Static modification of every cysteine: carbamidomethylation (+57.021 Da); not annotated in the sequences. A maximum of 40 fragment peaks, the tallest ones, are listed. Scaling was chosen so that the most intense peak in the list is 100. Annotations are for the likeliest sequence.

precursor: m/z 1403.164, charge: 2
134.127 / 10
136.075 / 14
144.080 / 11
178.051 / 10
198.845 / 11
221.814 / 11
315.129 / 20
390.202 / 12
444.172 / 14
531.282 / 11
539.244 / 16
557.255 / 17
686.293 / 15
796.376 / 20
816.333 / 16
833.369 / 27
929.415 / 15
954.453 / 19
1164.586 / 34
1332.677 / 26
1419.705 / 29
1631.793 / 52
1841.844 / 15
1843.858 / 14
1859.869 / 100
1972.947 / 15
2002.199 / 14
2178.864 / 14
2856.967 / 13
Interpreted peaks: {"y7": 796.376, "y9": 954.453, "y11": 1164.586, "y13": 1332.677, "y14": 1419.705, "y16": 1631.793, "y18": 1859.869, "y19": 1972.947, "b5": 557.255, "b6": 686.293, "b7": 833.369, "y18-H2O": 1841.844, "b5-H2O": 539.244, "b7-NH3": 816.333, "b8-NH3": 929.415, "internal ENA": 315.129, "internal EFI": 390.202, "internal ENAE": 444.172}
Peptide matches:
#1 ELENAEFIPMPDSPAPLSAAFSQSEK - 90%
PTMs: none
Chemical formula: C124H189N29O43S
Monoisotopic mass: 2804.3215 Da
Intensity explained: 78%
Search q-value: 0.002
Residues the ladder does not order: E1-A5, P9-M10, P11-D12, P14-A15, P16-L17, S18-A19, A20-K26

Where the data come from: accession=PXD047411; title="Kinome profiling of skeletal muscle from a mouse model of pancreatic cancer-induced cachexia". The sample under study is from Mus musculus. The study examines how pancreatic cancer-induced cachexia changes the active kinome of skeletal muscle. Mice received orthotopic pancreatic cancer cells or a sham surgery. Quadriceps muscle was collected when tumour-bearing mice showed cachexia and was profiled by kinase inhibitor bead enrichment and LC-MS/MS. The sample: strain: C57BL/6J; material: quadriceps muscle; extract: multiplexed kinase inhibitor bead enrichment. The peptides come from proteins digested with trypsin. The instrument was Q Exactive HF, and the fragmentation method was HCD.